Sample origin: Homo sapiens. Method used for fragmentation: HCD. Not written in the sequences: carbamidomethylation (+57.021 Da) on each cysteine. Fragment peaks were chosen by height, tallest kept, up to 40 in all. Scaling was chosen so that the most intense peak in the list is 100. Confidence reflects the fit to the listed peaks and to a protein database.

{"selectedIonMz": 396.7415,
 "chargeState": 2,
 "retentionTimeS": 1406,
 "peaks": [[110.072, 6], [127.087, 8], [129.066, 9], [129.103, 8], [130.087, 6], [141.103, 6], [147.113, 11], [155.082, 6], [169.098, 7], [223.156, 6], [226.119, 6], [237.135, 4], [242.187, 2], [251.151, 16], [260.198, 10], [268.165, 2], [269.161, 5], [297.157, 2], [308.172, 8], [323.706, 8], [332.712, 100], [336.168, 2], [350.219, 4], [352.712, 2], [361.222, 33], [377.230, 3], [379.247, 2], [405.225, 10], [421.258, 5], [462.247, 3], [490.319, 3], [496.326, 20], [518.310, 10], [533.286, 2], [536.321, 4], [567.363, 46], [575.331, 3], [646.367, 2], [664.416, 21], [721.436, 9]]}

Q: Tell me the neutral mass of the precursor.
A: Computed: 791.468 Da. Method: (m/z − 1.00728) × 2.

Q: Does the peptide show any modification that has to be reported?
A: None.

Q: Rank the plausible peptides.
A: AGPAVHLK
Conf.: 99%

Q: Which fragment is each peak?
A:
110.072 immonium H
127.087 int(GP-CO)
129.066 b2
129.103 y1-H2O
130.087 y1-NH3
141.103 int(PA-CO)
147.113 y1
155.082 int(GP)
169.098 int(PA)
223.156 int(HL-CO)
226.119 b3
237.135 int(VH)
242.187 y2-H2O
251.151 int(HL)
260.198 y2
268.165 int(PAV)
269.161 a4
297.157 b4
308.172 int(AVH)
332.712 y6^2
350.219 int(VHL)
352.712 y7-NH3^2
361.222 y7^2
379.247 y3-H2O
405.225 int(PAVH)
421.258 int(AVHL)
496.326 y4
518.310 int(PAVHL)
533.286 b6
567.363 y5
646.367 b7
664.416 y6
721.436 y7

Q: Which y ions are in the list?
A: y1, y2, y4, y5, y6 and y7.

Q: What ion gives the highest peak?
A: The peak at m/z 332.712 belongs to y6^2, i.e. the last 6 residues (PAVHLK), charge 2+.

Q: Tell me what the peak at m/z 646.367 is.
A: For m/z 646.367, the assignment is b7: the first 7 residues (AGPAVHL), charge 1+.